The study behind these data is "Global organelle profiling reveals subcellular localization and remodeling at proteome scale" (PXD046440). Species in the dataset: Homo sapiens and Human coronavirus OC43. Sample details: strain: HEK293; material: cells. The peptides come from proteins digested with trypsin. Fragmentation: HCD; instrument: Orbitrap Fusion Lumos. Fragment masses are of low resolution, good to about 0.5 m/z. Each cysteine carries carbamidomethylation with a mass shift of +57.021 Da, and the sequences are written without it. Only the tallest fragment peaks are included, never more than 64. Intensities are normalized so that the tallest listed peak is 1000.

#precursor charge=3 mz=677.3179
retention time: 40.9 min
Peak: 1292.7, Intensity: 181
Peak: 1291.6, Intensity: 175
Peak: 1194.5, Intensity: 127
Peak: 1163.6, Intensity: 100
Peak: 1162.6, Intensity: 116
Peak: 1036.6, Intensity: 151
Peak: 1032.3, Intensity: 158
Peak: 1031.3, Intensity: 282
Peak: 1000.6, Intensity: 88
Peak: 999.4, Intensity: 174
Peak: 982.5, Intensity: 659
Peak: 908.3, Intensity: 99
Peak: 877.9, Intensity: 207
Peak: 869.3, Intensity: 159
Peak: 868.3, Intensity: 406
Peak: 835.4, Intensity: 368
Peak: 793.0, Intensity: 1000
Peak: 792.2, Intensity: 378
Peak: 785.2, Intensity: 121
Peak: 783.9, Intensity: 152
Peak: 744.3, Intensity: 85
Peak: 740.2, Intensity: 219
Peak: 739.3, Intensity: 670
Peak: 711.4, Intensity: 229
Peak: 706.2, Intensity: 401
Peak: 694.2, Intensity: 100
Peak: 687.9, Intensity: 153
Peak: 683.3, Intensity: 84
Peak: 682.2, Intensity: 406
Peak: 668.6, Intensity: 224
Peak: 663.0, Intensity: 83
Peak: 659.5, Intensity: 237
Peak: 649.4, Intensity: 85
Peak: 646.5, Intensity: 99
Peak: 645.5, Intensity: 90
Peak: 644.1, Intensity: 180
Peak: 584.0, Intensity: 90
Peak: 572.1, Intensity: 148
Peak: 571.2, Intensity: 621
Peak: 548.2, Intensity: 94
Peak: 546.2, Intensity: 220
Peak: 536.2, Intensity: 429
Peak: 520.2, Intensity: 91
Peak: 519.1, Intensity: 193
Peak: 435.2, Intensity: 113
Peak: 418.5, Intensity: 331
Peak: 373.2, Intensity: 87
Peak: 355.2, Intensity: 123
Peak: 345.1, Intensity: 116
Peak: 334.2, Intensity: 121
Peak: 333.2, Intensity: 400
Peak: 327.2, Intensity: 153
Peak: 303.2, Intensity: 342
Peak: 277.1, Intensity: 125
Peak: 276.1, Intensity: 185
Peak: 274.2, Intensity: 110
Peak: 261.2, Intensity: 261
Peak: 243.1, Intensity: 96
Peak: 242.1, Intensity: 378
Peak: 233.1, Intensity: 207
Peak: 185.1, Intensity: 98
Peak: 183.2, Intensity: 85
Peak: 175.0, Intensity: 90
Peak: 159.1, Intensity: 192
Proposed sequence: DCGIPLSHLQ(+0.98)VDGGMTSNK
Reliability: 75%
Not ruled out: DCGIPLSHLQVDGGMTSNK via the M+1 peak - 5%; something else - 20%
Either deamidation, or the instrument picked a heavier isotope.
Matched peaks, assuming the first:
| m/z | ion |
|---|---|
| 261.2 | y2 |
| 276.1 | b2 |
| 333.2 | b3 |
| 519.1 | y10++ |
| 687.9 | y13++ |
| 694.2 | y7 |
| 744.3 | y14++ |
| 793.0 | y15++ |
| 877.9 | y17++ |
| 908.3 | y9 |